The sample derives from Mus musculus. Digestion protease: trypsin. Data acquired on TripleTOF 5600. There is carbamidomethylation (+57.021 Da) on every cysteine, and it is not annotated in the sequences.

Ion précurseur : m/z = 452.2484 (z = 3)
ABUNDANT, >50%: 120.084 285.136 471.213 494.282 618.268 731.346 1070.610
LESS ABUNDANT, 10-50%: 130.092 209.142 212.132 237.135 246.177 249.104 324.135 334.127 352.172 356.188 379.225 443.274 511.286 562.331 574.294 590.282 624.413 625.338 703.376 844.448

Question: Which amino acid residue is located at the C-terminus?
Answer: That is lysine (K).

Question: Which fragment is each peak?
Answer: y2 +VK 246.177, y9 1070.610, b2 +FH 285.136, b5 +ADF 618.268, b6 +L 731.346, b7 +L 844.448, y4-NH3 494.282

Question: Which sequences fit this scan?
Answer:
1. FHADFLLQHVK | 0.98